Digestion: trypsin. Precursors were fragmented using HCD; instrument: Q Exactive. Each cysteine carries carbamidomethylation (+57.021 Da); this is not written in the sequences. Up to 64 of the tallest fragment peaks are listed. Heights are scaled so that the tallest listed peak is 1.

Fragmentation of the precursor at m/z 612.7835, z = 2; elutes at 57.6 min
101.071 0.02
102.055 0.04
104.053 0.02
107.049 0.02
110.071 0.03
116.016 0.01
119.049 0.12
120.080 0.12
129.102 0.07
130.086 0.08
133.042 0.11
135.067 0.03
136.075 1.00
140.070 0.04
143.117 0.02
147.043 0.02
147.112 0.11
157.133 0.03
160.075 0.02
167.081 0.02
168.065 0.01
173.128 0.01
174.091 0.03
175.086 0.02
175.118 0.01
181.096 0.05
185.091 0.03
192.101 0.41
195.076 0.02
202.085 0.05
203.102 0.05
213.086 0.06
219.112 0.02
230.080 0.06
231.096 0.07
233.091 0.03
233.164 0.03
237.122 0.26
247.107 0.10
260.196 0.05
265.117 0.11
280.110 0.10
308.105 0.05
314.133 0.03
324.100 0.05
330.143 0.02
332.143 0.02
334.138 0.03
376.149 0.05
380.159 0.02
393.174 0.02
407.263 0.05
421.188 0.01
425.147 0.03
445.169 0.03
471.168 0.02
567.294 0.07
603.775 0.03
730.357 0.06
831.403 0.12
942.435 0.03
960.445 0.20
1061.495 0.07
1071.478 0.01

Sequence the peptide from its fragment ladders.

Taking the precursor at m/z 612.7835 with its charge of 2+, we get a neutral mass of 1223.552 Da.

y series | from C-terminus | start H2O + H+ (19.018):
y1 147.112: +128.094 = K
y2 260.196: +113.084 = L/I
y3 407.263: +147.067 = F
y4 567.294: +160.031 = C(+57.02)
y5 730.357: +163.063 = Y
y6 831.403: +101.046 = T
y7 960.445: +129.042 = E
y8 1061.495: +101.050 = T
Step from the final y ion to the whole peptide (MH+): 163.06 = Y

For the matched peptide, YTETYCFIK, the calculated mass is 1223.553 Da. These steps cannot tell L from I.

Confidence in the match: 99%
Interpreted peaks:
102.055	imm. E
120.080	imm. F
129.102	y1-H2O
130.086	y1-NH3
133.042	imm. C(cam)
136.075	imm. Y
147.112	y1
203.102	int TE-CO
213.086	int TE-H2O
231.096	int TE
237.122	a2
247.107	b2-H2O
260.196	y2
265.117	b2
280.110	int CF-CO
308.105	int CF
314.133	int TET-H2O
324.100	int YC
332.143	int TET
376.149	b3-H2O
407.263	y3
421.188	int CFI
425.147	int TYC
471.168	int YCF
567.294	y4
603.775	parent-H2O++
730.357	y5
831.403	y6
942.435	y7-H2O
960.445	y7
1061.495	y8